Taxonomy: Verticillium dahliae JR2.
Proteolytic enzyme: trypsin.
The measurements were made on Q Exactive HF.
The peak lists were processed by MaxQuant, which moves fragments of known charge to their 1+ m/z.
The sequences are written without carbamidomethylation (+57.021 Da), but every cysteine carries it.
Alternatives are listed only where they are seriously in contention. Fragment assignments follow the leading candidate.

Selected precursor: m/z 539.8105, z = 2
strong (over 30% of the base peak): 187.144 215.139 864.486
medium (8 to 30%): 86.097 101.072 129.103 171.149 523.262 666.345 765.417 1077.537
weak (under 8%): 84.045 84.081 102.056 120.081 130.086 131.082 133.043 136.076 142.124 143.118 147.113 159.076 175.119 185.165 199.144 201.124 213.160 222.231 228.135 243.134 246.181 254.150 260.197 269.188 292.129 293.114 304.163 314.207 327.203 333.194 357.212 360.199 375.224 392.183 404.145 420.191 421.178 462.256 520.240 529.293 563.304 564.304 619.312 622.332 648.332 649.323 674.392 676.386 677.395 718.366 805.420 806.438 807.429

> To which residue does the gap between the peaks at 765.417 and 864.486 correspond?
The gap comes to 99.069. The residue that fits is valine (V), residue mass 99.068.

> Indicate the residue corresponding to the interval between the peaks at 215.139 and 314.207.
It works out to 99.068, which fits valine (V) (residue mass 99.068).

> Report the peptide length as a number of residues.
Residue count: 9.

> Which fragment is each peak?
84.045 = Imm-E-H2O, 84.081 = Imm-K-NH3, 86.097 = Imm-L/I, 101.072 = Imm-Q, 102.056 = Imm-E, 129.103 = y1-H2O, 130.086 = y1-NH3, 136.076 = Imm-Y, 147.113 = y1, 171.149 = int. VV-CO, 185.165 = int. LV-CO, 187.144 = a2, 199.144 = int. VV, 213.160 = int. LV, 215.139 = b2, 228.135 = int. VQ, 246.181 = y2, 292.129 = int. QY, 293.114 = int. YE, 314.207 = b3, 327.203 = int. VVQ, 357.212 = y3-H2O, 375.224 = y3, 392.183 = int. YEV, 520.240 = int. VQYE, 648.332 = y5-H2O, 649.323 = y5-NH3, 666.345 = y5, 765.417 = y6, 864.486 = y7

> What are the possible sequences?
TLVVQYEVK
Probability: 0.99

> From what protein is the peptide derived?
Calnexin (VDGE_04127, A0A444S2V6), residues 126 to 134; it is shared, with other genes numbering 1.